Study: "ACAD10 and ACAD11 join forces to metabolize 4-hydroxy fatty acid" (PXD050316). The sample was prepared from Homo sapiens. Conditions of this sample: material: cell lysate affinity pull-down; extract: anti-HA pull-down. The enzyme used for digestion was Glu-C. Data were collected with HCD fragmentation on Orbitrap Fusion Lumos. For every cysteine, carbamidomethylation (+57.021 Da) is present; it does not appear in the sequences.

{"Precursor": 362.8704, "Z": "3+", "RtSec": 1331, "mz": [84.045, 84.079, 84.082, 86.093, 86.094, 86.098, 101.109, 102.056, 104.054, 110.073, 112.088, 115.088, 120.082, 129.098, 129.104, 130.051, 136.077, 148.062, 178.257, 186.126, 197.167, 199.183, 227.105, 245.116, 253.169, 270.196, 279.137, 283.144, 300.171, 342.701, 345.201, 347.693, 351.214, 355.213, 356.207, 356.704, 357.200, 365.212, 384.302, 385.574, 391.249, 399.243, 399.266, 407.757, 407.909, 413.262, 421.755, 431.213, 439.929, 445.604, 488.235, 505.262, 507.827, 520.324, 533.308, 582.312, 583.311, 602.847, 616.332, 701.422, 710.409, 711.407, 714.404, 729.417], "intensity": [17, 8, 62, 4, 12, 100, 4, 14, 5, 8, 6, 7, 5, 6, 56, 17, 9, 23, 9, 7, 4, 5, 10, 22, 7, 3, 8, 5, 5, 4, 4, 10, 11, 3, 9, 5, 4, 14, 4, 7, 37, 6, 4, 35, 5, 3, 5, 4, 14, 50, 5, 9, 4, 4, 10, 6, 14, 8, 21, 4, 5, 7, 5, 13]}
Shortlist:
- KGNMGKILPE: 99%
Chemical formula: C47H83N13O14S; Theoretical neutral mass: 1085.5903 Da; Precursor mass error: -0.9 ppm; Explained intensity: 47%; Cleavages seen: 8 of 9; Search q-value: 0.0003; Protein's organism: Homo sapiens
Annotated peaks:
Imm-L/I 86.098
Imm-K-NH3 84.082
y1 148.062
y2 245.116
b6 616.332
y1-H2O 130.051
Imm-E-H2O 84.045
b7(2+) 365.212
Imm-E 102.056
b7 729.417
y2-H2O 227.105
b7-H2O(2+) 356.207
b7-H2O 711.407
b2 186.126
b3-NH3 283.144
b8(2+) 421.755
Imm-M 104.054
b5 488.235
b3 300.171
precursor-NH3(3+) 357.200
a7 701.422
b4 431.213
a1 101.109